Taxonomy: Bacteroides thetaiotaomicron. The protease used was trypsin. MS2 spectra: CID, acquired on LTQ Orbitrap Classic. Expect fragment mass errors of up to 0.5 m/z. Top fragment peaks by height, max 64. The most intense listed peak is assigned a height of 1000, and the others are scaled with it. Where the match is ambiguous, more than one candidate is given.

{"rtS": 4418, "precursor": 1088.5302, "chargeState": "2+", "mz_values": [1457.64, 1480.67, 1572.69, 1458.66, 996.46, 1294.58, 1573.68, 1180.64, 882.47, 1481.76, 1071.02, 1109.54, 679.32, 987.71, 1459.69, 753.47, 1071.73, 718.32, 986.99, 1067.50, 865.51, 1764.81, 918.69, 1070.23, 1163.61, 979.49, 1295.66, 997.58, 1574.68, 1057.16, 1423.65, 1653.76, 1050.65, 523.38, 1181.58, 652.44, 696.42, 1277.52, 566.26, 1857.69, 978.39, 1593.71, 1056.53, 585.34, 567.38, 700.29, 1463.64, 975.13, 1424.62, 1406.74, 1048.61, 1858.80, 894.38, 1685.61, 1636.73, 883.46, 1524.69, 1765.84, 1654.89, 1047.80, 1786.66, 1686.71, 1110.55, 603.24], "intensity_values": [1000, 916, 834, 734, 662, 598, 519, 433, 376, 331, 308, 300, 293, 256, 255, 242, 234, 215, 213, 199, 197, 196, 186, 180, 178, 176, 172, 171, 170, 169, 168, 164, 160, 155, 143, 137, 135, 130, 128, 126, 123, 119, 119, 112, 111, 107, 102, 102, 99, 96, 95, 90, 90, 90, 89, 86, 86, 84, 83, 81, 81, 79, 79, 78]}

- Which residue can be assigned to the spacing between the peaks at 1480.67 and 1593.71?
  For a gap of 113.04, the match is leucine or isoleucine (L/I), with residue mass 113.08.

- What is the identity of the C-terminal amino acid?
  K (lysine).

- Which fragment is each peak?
    523.38 y5
  652.44 y6 +E
  753.47 y7 +T
  996.46 y9 +NE
  1109.54 y10 +L
  1294.58 y12 +NA
  1480.67 y13 +W
  1593.71 y14 +I
  1764.81 y16 +GN
  918.69 y17 2+ +A
  975.13 y18 2+ +I
  696.42 b8
  1067.50 b11 +WNA
  1423.65 b14 +LNE
  1524.69 b15 +T
  1653.76 b16 +E
  978.39 y9-H2O
  1277.52 y12-NH3
  1463.64 y13-NH3
  566.26 b7-NH3
  679.32 b8-NH3
  865.51 b9-NH3
  1163.61 b12-NH3
  1406.74 b14-NH3
  1636.73 b16-NH3
  882.47 b9 or y8
  979.49 b10-NH3 or y9-NH3
  1180.64 y11 or b12
  997.58 y9 isotope
  1110.55 y10 isotope
  1295.66 y12 isotope
  1424.62 b14 isotope
  1481.76 y13 isotope
  1654.89 b16 isotope
  1765.84 y16 isotope

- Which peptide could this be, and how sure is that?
  AGVIAGNIWNALNETEGM[Oxidation]TAK, 90%

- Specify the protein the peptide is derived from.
  Protein of uncharacterized function (DUF2582) (BatF92_24070, A0A0P0FEN1), residues 6 to 26.

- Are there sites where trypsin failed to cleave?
  Missed sites: 0.

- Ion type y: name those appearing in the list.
  y5, y6, y7, y9, y10, y12, y13, y14, y16, y17 and y18.

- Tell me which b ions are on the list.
  b8, b11, b14, b15 and b16.